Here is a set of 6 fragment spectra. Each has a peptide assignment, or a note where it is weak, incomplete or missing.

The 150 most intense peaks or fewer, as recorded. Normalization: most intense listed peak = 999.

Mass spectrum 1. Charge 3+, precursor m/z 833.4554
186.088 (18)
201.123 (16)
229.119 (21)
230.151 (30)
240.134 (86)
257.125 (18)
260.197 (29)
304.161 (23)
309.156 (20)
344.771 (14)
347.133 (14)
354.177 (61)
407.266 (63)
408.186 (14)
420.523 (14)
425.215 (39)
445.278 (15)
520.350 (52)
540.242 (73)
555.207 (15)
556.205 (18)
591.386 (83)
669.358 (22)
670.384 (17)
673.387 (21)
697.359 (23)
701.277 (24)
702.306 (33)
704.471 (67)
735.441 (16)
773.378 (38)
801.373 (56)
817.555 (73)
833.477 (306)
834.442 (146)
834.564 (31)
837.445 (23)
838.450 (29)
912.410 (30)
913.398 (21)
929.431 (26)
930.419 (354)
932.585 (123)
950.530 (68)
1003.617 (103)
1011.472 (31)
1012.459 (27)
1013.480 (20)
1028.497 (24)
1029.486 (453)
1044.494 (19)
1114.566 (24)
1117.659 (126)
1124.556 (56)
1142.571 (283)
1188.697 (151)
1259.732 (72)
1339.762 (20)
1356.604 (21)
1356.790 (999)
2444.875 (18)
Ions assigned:
186.088 → int. AN
201.123 → int. VE-CO
229.119 → int. VE
230.151 → b2
240.134 → int. PAA
257.125 → int. AAN
260.197 → y2
354.177 → int. PAAN
407.266 → y3
425.215 → int. PAANA
445.278 → int. LALF
520.350 → y4
540.242 → int. PAANAD
591.386 → y5
670.384 → y13-NH3²⁺
702.306 → b7
704.471 → y6
735.441 → y14²⁺
773.378 → a8
801.373 → b8
817.555 → y7
912.410 → b9-H2O
913.398 → b9-NH3
930.419 → b9
932.585 → y8
1003.617 → y9
1011.472 → b10-H2O
1012.459 → b10-NH3
1029.486 → b10
1117.659 → y10
1124.556 → b11-H2O
1142.571 → b11
1188.697 → y11
1259.732 → y12
1339.762 → y13-NH3
1356.790 → y13
Match: TKEN(+0.98)GGNVEVIPAANADILALFLK (75%); else TKENGGN(+0.98)VEVIPAANADILALFLK (15%)
These differ only in where the modification sits.

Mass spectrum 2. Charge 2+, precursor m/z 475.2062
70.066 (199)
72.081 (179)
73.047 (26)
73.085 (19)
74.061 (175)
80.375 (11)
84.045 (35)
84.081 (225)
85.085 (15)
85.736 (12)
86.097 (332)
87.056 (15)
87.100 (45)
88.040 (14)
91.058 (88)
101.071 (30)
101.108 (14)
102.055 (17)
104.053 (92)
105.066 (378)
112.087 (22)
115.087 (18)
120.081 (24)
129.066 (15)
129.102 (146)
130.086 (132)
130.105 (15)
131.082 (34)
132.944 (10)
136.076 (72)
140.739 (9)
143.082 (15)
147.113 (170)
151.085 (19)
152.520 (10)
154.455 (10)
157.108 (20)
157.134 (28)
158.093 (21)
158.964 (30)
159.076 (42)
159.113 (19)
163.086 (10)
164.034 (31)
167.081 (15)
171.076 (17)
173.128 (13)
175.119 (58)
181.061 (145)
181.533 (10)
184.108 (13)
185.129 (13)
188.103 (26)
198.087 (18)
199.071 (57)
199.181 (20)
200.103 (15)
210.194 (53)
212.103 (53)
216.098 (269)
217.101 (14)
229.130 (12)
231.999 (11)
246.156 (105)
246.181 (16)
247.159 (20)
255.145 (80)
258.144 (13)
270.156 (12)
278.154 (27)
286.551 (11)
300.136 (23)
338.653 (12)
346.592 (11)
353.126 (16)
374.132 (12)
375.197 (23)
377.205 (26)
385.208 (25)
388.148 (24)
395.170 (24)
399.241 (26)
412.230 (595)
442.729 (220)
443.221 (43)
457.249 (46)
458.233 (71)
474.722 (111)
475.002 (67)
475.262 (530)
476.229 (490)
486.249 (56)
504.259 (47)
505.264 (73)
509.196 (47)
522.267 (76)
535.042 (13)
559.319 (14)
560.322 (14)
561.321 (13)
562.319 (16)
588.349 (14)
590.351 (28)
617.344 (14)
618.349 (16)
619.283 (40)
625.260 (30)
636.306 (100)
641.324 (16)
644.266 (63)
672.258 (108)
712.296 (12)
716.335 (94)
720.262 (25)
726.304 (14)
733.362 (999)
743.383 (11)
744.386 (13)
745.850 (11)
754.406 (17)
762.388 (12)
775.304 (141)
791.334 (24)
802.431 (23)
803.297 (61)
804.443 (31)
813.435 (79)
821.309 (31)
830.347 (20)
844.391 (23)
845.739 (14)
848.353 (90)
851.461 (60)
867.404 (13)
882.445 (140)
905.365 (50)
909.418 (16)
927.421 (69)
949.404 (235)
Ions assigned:
72.081 → imm V
73.085 → imm V iso1
74.061 → a1
84.081 → imm K-NH3
85.085 → imm K-NH3 iso1
87.056 → imm N
101.108 → imm K
104.053 → imm M
129.102 → y1-H2O
130.086 → y1-NH3
130.105 → y1-H2O iso1
131.082 → a2
136.076 → imm Y
147.113 → y1
159.076 → b2
278.154 → y2
509.196 → b5
644.266 → a6
672.258 → b6
775.304 → a7
791.334 → y6
803.297 → b7
830.347 → y7-H2O
848.353 → y7
949.404 → prec
Match: TGDNVYMK + a sodium ion in place of a proton (+21.982 Da) (site open) (55%)

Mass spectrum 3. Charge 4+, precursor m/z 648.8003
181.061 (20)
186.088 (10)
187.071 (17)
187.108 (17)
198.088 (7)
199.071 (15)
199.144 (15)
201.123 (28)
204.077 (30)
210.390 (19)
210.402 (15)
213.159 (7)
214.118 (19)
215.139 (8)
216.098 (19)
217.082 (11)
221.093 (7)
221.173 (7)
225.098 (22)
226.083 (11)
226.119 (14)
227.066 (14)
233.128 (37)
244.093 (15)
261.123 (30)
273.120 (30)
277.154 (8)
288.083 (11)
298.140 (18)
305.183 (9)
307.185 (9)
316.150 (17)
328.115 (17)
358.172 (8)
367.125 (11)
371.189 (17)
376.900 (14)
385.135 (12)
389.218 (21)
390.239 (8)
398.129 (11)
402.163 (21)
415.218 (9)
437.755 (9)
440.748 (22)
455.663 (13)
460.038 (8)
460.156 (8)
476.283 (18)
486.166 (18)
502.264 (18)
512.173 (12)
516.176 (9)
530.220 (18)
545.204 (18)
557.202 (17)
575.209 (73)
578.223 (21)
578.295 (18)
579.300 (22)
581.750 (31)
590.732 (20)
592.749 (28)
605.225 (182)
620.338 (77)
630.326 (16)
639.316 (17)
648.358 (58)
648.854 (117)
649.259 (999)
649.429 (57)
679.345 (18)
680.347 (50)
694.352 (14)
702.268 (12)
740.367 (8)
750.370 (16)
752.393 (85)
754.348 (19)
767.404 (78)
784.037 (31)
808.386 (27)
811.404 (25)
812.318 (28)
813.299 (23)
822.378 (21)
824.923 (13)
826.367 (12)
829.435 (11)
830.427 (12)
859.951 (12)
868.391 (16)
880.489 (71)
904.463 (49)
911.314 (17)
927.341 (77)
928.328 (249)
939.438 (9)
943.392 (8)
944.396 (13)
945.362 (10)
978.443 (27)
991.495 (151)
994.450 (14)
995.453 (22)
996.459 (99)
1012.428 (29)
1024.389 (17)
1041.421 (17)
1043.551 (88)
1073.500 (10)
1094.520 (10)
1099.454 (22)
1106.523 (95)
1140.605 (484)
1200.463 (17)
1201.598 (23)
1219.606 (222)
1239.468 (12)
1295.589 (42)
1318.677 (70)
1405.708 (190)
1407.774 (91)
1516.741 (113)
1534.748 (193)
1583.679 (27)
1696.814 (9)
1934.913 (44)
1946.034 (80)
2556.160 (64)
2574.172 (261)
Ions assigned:
216.098 → a2
226.083 → b2-H2O
227.066 → b2-NH3
244.093 → b2
273.120 → a3
288.083 → int. N(+0.98)GD
298.140 → int. ESV-H2O
316.150 → int. ESV
358.172 → int. DNK
398.129 → b4-H2O
415.218 → int. SVLD
476.283 → y4
512.173 → b5-H2O
620.338 → y6
694.352 → y13-H2O²⁺
767.404 → y7
812.318 → b8-H2O
813.299 → b8-NH3
904.463 → y8
927.341 → b9-H2O
928.328 → b9-NH3
945.362 → b9
991.495 → y9
1041.421 → b10-NH3
1106.523 → y10
1201.598 → y11-H2O
1219.606 → y11
1318.677 → y12
1405.708 → y13
1516.741 → y14-H2O
1534.748 → y14
1583.679 → b15-H2O
1934.913 → y18
Match: QN(+0.98)GDNKGDDIESVLDSHFGSSNKK (85%)

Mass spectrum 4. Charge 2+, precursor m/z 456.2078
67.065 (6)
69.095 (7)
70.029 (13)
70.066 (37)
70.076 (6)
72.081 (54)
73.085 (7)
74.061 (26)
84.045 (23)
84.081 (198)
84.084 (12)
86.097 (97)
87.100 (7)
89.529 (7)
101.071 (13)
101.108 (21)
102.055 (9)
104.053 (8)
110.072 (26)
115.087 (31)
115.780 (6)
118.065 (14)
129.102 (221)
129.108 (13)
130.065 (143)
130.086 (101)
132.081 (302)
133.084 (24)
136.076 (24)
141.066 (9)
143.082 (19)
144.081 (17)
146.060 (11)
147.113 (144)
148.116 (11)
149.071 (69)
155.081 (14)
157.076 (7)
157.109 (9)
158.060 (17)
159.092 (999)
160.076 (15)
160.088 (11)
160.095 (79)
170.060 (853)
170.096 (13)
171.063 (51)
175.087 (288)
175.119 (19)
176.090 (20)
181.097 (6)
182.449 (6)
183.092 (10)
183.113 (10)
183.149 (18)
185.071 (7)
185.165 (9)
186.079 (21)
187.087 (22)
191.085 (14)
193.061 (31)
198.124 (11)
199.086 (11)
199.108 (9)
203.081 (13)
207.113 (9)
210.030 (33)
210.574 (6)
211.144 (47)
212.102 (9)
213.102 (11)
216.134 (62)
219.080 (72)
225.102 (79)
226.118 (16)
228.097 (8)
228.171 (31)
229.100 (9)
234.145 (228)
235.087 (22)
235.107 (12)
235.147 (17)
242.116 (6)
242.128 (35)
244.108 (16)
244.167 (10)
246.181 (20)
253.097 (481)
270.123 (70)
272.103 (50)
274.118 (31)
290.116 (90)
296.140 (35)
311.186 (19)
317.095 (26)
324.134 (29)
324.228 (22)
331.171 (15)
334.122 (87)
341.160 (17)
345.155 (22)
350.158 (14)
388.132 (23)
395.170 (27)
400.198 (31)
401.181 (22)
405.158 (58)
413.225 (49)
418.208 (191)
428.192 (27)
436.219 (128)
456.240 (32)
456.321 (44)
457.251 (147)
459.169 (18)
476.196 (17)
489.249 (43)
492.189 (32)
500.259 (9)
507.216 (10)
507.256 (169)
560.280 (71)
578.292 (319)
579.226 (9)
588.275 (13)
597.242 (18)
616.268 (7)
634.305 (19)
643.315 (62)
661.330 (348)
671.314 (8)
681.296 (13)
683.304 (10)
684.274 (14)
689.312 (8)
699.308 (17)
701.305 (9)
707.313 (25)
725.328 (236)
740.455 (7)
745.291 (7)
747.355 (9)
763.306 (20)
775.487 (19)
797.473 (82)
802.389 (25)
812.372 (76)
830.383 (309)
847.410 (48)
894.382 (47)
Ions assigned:
84.081 → imm K-NH3
101.108 → imm K
104.053 → imm M
129.102 → y1-H2O
130.086 → y1-NH3
147.113 → y1
148.116 → y1 iso1
159.092 → imm W
160.095 → imm W iso1
216.134 → y2-H2O
234.145 → y2
235.147 → y2 iso1
270.123 → b2-CH4SO
290.116 → int. M(+15.99)AA
334.122 → b2
341.160 → b3-CH4SO
345.155 → int. AAW(+15.99)
405.158 → b3
418.208 → y3-H2O
436.219 → y3
476.196 → b4
489.249 → y4-H2O
492.189 → int. M(+15.99)AAW(+15.99)
507.256 → y4
560.280 → y5-H2O
578.292 → y5
661.330 → y6-CH4SO
701.305 → b6-CH4SO
707.313 → y6-H2O
725.328 → y6
Match: WM(+15.99)AAW(+15.99)SK (90%)

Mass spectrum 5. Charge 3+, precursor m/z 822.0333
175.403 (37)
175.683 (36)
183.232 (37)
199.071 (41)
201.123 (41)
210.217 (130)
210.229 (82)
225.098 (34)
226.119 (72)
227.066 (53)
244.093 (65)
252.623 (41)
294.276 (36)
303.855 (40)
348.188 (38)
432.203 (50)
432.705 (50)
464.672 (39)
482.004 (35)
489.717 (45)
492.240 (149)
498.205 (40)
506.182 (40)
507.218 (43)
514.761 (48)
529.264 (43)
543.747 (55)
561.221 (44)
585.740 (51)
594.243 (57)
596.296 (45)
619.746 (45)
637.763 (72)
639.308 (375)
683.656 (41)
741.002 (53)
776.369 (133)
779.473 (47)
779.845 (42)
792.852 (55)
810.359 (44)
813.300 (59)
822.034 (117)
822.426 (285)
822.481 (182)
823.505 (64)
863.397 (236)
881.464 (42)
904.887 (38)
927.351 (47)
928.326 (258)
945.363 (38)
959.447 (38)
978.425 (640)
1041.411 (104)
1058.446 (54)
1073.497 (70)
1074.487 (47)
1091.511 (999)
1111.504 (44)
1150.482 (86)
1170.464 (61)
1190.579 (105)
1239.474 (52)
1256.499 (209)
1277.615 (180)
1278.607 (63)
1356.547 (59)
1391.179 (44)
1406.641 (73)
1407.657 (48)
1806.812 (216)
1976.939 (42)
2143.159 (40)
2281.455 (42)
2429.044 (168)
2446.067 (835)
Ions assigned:
225.098 → int. SH
227.066 → b2-NH3
244.093 → b2
348.188 → y3
432.203 → y8²⁺
432.705 → y8²⁺ iso1
489.717 → y9²⁺
492.240 → y5
594.243 → b11²⁺
637.763 → b12²⁺
639.308 → y6
741.002 → y21³⁺
776.369 → y7
813.300 → b8-NH3
822.034 → prec³⁺
863.397 → y8
904.887 → b17-NH3²⁺
927.351 → b9-H2O
928.326 → b9-NH3
959.447 → y18-NH3²⁺
978.425 → y9
1041.411 → b10-NH3
1058.446 → b10
1073.497 → y10-H2O
1074.487 → y10-NH3
1091.511 → y10
1150.482 → b22-H2O²⁺
1170.464 → b11-NH3
1190.579 → y11
1256.499 → b12-H2O
1277.615 → y12
1356.547 → b13-NH3
1406.641 → y13
1407.657 → y13 iso1
1806.812 → y17
Match: QN(+0.98)GDNKGDDIESVLDSHFGSSNK (95%)

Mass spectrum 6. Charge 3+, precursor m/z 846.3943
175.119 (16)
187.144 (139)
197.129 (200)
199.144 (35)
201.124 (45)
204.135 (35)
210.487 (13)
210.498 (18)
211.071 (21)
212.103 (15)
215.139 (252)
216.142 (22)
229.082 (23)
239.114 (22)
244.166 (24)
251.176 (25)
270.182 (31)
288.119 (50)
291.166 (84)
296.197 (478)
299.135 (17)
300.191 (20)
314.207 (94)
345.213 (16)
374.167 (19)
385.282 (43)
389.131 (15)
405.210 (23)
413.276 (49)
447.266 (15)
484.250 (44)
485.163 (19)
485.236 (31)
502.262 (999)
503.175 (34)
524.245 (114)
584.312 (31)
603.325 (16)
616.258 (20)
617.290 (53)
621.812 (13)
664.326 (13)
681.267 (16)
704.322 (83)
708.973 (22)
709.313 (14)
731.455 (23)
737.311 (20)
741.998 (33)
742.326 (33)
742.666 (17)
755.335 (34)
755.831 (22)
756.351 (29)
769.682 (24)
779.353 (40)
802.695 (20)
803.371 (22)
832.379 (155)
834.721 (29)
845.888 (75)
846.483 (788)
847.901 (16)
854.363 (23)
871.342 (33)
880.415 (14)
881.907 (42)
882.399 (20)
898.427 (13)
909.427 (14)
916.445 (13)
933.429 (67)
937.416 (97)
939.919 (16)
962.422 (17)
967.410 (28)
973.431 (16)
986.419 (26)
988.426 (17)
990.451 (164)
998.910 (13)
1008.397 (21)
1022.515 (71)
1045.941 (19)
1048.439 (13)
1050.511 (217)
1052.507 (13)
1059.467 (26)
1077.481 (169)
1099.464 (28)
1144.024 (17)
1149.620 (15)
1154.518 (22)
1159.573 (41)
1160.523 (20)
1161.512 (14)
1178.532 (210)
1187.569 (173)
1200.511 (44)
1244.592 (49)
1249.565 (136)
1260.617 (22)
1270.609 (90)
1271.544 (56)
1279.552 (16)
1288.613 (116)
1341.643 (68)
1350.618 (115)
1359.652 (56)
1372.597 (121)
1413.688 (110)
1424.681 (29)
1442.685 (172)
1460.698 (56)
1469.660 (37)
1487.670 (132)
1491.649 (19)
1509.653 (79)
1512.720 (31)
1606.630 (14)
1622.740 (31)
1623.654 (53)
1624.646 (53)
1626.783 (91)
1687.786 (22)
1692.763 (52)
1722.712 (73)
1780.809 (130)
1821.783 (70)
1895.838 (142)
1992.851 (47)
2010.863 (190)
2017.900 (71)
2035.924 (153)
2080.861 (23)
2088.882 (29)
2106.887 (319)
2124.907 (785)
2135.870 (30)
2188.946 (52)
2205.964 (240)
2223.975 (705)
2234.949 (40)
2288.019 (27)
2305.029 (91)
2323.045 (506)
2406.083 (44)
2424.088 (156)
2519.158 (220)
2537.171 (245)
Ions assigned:
187.144 → a2
197.129 → b2-H2O
199.144 → int. VV
201.124 → int. TV
204.135 → y2
212.103 → int. PN
215.139 → b2
216.142 → b2 iso1
239.114 → int. HT
291.166 → y3
296.197 → b3-H2O
299.135 → int. PNS
300.191 → int. TVV
314.207 → b3
385.282 → a4
405.210 → y4
413.276 → b4
484.250 → y5-H2O
485.236 → y5-NH3
502.262 → y5
617.290 → y6
664.326 → b6
704.322 → y7
741.998 → y23³⁺
742.326 → y23³⁺ iso1
742.666 → y23³⁺ iso2
779.353 → b7
832.379 → y9
881.907 → b18²⁺
909.427 → a9
933.429 → y10
937.416 → b9
973.431 → y11-NH3
990.451 → y11
1022.515 → a10
1050.511 → b10
1059.467 → y12-H2O
1077.481 → y12
1159.573 → a11
1160.523 → y13-H2O
1161.512 → y13-NH3
1178.532 → y13
1187.569 → b11
1249.565 → y14
1260.617 → a12
1270.609 → b12-H2O
1288.613 → b12
1341.643 → b13-H2O
1350.618 → y15
1359.652 → b13
1442.685 → b14-H2O
1460.698 → b14
1469.660 → y16-H2O
1487.670 → y16
1687.786 → b17-H2O
1992.851 → y21-H2O
2010.863 → y21
2017.900 → b21-H2O
2035.924 → b21
2106.887 → y22-H2O
2124.907 → y22
2205.964 → y23-H2O
2223.975 → y23
2305.029 → y24-H2O
2323.045 → y24
2406.083 → y25-H2O
2424.088 → y25
2537.171 → prec
Match: LTVVNDDSAIHTATSGTGASDPNSGK + a sodium ion in place of a proton (+21.982 Da) (site open) (90%)

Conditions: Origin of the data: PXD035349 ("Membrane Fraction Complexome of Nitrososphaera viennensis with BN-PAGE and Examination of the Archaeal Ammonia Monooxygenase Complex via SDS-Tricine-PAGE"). Sampled organism(s): Nitrososphaera viennensis EN76. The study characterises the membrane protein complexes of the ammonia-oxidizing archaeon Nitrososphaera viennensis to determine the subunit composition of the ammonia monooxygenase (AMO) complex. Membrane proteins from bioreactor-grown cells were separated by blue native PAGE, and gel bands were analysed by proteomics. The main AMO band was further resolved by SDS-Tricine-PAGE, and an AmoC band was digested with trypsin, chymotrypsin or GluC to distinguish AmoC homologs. The peptides come from proteins digested with trypsin. Note that the instrument was Q Exactive HF. Peaks come from MaxQuant's processed lists, in which most multiply charged fragments are given as 1+.